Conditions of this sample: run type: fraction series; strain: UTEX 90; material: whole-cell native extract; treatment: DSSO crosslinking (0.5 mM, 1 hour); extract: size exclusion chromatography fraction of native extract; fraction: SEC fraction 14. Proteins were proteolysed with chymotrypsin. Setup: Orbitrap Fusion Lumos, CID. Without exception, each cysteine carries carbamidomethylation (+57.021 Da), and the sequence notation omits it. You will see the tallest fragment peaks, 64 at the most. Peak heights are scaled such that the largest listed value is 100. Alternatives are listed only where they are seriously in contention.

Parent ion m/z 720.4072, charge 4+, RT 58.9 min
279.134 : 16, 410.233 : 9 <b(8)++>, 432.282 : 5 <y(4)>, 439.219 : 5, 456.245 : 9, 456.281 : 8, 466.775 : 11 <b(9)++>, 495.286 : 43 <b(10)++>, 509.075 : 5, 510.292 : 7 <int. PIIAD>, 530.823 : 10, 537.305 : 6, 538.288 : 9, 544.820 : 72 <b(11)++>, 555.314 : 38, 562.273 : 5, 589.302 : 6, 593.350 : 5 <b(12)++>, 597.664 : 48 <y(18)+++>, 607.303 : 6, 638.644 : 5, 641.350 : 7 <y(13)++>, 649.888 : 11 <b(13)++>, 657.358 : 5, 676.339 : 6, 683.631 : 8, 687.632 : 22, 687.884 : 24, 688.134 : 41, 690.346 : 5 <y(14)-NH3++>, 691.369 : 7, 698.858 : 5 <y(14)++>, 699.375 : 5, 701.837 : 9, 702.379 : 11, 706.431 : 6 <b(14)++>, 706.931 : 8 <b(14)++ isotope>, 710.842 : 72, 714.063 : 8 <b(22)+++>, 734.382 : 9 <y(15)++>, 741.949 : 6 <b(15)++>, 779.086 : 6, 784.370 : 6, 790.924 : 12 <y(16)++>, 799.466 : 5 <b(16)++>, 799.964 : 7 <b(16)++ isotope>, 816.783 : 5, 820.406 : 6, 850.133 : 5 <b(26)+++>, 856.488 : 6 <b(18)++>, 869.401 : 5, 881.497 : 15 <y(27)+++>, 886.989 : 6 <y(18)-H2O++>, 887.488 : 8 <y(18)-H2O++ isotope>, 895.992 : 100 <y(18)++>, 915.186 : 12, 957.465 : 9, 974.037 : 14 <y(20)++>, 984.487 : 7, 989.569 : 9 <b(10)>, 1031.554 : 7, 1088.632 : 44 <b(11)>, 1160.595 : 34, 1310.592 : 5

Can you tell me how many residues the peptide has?
Residue count: 29.

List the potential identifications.
1. HVARVANALGVPIIADGGVQNSGHITKAL, almost certain